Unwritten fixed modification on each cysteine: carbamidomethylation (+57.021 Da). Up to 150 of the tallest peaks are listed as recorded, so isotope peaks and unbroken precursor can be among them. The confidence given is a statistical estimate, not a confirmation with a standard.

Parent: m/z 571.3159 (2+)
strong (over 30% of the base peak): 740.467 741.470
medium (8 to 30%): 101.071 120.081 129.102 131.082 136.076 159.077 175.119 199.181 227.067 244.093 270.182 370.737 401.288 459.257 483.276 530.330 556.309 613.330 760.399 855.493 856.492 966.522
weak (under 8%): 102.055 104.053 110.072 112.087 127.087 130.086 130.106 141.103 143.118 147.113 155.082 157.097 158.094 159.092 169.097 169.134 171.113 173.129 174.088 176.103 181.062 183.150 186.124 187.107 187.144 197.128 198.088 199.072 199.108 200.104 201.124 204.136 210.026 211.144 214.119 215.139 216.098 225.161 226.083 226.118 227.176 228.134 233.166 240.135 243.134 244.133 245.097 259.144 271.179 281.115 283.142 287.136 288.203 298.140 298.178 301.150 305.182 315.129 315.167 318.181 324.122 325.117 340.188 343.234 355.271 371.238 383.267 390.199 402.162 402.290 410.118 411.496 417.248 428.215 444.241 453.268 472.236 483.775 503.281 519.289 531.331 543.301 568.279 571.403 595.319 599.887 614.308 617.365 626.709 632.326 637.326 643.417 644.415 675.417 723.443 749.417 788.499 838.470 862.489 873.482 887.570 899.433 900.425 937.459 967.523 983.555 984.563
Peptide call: SAQDPLEILR
Match confidence: 99%
Modifications: none
Chemical formula: C49H84N14O17
Calculated monoisotopic mass: 1140.6139 Da
Cleavages seen: 8 of 9
Protein match: EF-hand domain-containing protein (DPMN_091653, A0A9D4R067)
Residues whose order the peaks leave open: S1-A2
Assignments: 740.467 = y6, 741.470 = y6 isotope, 131.082 = a2, 855.493 = y7, 159.077 = b2, 101.071 = immonium Q, 175.119 = y1, 370.737 = y6++, 401.288 = y3, 530.330 = y4, 856.492 = y7 isotope, 966.522 = y8-NH3, 483.276 = y8-H2O++, 983.555 = y8, 340.188 = internal PLE, 643.417 = y5, 288.203 = y2, 315.129 = internal AQD, 371.238 = y6++ isotope, 967.523 = y8-NH3 isotope, 453.268 = internal PLEI, 287.136 = b3, 402.162 = b4, 723.443 = y6-NH3, 984.563 = y8 isotope, 483.775 = y8-H2O++ isotope, 102.055 = immonium E, 644.415 = y5 isotope, 402.290 = y3 isotope, 838.470 = y7-NH3, 531.331 = y4 isotope, 271.179 = y2-NH3, 519.289 = y9-NH3++, 158.094 = y1-NH3, 112.087 = immonium R-NH3, 259.144 = a3

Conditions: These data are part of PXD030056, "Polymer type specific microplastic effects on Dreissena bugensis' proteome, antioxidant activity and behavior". Species: Dreissena rostriformis bugensis. enzyme=trypsin. Instrument used: Q Exactive HF-X.